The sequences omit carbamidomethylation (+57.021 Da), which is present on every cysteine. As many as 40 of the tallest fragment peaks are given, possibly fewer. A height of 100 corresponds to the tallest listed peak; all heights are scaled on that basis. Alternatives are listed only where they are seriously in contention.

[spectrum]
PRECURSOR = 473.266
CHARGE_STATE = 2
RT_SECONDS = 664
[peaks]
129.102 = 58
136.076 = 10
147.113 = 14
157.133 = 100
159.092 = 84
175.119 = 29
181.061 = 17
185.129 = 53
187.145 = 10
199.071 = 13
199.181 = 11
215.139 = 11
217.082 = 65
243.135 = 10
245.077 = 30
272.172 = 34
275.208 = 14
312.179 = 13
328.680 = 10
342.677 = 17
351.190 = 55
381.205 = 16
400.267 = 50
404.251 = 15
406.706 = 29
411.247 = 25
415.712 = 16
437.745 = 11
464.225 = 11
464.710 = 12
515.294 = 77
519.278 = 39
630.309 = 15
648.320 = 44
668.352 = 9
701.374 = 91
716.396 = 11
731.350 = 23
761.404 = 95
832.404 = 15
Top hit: ALLEN(deam)EKK
Certainty: 0.99
Modifications: deamidation on N5
Matched intensity: 38%
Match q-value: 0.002
Protein match: Moesin (Msn, P26041)
Position in protein: 321-328
Protein's organism: Mus musculus
Residues the ladder does not order: none
Fragment annotation: y1-H2O 129.102, y1 147.113, a2 157.133, b2 185.129, y2 275.208, y6 2+ 381.205, y3 404.251, y7 2+ 437.745, y4 519.278, y5-H2O 630.309, y5 648.320, y6 761.404

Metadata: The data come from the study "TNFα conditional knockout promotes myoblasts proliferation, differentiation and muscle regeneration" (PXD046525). The sample was sourced from Mus musculus. Sample details: material: primary myoblasts; genotype: floxed control (Tnf flox); time: 2 days differentiation; extract: nuclear protein fraction. Protease for the digest: trypsin. MS2 spectra: HCD, acquired on Orbitrap Exploris 480.